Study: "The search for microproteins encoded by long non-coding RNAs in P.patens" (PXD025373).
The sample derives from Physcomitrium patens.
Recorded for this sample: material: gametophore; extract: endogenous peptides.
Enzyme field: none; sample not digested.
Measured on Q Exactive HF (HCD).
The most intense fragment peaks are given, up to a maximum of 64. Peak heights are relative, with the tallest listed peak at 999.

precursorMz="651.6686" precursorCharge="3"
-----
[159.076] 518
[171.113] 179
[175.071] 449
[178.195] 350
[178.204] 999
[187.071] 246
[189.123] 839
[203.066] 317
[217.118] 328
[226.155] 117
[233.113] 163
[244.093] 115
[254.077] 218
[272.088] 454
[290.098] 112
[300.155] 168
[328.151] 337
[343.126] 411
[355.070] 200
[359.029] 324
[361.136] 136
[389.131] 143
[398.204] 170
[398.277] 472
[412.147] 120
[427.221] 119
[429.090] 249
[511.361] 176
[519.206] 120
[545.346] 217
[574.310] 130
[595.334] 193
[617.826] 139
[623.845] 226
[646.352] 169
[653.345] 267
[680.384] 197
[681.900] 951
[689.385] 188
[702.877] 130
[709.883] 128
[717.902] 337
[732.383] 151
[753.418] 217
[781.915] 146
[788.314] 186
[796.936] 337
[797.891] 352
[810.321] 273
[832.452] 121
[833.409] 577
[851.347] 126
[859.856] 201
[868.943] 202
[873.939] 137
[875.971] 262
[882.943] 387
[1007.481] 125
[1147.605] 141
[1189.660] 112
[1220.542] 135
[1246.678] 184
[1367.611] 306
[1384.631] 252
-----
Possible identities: {"DSSASAGPKSGSSTFKVAVLG": "almost certain, 99%"}
Modifications: none
Formula: C83H137N23O31
Error: -0.6 ppm
Intensity explained: 42%
Organism: Physcomitrium patens
Precursor neutral mass: 1951.984 Da
Annotated peaks: 171.113 -> y2-H2O, 175.071 -> a2, 189.123 -> y2, 203.066 -> b2, 272.088 -> b3-H2O, 290.098 -> b3, 343.126 -> b4-H2O, 361.136 -> b4, 398.277 -> int(KVAV), 519.206 -> b6, 680.384 -> y14-H2O 2+, 689.385 -> y14 2+, 717.902 -> y15 2+, 753.418 -> y16 2+, 796.936 -> y17 2+, 797.891 -> b17 2+, 832.452 -> y18 2+, 833.409 -> b18 2+, 873.939 -> b19-H2O 2+, 875.971 -> y19 2+, 882.943 -> b19 2+, 1220.542 -> b14, 1367.611 -> b15